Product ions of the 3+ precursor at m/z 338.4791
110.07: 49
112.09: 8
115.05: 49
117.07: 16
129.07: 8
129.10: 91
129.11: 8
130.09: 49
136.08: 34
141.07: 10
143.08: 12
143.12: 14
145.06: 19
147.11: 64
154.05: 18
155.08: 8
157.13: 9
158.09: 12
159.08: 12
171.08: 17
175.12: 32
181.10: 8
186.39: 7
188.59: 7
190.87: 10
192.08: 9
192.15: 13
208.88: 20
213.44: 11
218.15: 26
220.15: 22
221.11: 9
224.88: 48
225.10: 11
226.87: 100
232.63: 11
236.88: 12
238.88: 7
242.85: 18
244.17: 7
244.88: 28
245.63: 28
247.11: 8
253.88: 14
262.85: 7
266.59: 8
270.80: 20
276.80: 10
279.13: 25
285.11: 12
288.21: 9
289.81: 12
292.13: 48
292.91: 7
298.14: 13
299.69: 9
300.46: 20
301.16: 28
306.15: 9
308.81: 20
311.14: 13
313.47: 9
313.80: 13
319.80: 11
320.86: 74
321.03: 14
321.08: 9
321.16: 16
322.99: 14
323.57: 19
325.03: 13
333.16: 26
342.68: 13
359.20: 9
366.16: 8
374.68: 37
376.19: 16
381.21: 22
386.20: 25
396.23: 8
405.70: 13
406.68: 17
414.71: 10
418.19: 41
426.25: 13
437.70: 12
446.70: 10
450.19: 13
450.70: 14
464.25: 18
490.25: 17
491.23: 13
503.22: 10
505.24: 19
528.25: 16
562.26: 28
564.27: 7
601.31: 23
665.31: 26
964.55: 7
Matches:
1. GGSM[+15.9949]HM[+15.9949]YAK	99%
Mods: oxidation on M4 and oxidation on M6
Formula: C41H64N12O14S2
Precursor error: +4.8 ppm
Backbone bonds with an ion: 7 of 8
Observed mass: 1012.415 Da
Peak identities:
110.07: imm H
115.05: b2+
129.10: y1-H2O+
130.09: y1-NH3+
136.08: imm Y
147.11: y1+
218.15: y2+
300.46: y7+++
301.16: y5-CH4SO++
333.16: y5++
374.68: y6-CH4SO++
381.21: y3+
406.68: y6++
418.19: y7-CH4SO++
450.19: y7++
450.70: y7++ M+1
464.25: y4-CH4SO+
528.25: y4+
601.31: y5-CH4SO+
665.31: y5+

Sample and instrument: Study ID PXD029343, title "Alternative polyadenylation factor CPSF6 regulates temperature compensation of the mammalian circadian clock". Sample species: Homo sapiens. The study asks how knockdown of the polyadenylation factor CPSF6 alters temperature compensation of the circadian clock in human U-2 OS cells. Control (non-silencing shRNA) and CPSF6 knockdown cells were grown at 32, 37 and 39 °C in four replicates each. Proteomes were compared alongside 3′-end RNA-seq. Sample conditions: strain: U-2 OS; material: cells. Proteolysis: trypsin. The peptide ions were fragmented by HCD; the mass spectrometer was Q Exactive HF.